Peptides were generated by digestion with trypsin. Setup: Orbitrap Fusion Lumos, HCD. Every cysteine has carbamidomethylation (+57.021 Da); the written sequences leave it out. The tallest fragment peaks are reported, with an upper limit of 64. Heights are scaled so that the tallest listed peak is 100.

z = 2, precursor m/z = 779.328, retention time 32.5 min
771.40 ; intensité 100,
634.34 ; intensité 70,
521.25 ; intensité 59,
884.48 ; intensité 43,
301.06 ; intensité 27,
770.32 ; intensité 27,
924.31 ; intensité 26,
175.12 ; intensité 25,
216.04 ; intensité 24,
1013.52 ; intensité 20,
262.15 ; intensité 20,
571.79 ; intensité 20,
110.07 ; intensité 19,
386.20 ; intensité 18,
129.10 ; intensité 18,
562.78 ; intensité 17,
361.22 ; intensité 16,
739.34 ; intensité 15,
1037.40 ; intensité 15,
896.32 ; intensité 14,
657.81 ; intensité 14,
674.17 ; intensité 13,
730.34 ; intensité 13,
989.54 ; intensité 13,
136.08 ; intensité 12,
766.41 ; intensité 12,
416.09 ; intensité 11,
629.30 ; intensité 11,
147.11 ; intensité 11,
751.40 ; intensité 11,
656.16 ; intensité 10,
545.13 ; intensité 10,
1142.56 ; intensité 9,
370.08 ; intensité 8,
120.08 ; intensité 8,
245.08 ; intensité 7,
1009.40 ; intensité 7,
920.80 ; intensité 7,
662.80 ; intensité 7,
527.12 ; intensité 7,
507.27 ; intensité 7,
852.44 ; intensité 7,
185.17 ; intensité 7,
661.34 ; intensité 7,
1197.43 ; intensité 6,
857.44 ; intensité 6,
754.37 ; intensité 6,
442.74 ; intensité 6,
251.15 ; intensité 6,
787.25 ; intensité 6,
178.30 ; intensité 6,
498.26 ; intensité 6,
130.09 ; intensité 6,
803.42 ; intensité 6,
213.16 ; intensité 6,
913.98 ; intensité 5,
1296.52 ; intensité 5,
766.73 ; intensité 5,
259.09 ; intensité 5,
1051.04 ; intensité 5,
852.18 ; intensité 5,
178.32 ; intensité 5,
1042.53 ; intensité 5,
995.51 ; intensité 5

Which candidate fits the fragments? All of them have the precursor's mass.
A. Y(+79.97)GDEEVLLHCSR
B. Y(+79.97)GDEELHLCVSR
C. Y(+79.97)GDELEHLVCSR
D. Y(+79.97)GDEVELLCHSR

B
Matches (b and y ions) = 15 for A, 22 for B, 19 for C and 12 for D.

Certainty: confident
Peak identities: 771.40 [y6], 634.34 [y5], 521.25 [y4], 884.48 [y7], 301.06 [b2], 770.32 [precursor-18^2+], 924.31 [b7], 175.12 [y1], 216.04 [a1], 1013.52 [y8], 262.15 [y2], 571.79 [y9^2+], 110.07 [Imm-H], 386.20 [y6^2+], 562.78 [y9-18^2+], 361.22 [y3], 1037.40 [b8], 896.32 [a7], 657.81 [y11^2+], 674.17 [b5], 730.34 [precursor-98^2+], 136.08 [Imm-Y], 416.09 [b3], 629.30 [y10^2+], 656.16 [b5-18], 545.13 [b4], 1142.56 [y9], 245.08 [internal DE], 1009.40 [a8], 527.12 [b4-18], 507.27 [y8^2+], 1197.43 [b9], 754.37 [y6-17], 442.74 [y7^2+], 251.15 [internal LH], 498.26 [y8-18^2+], 259.09 [internal EE], 995.51 [y8-18]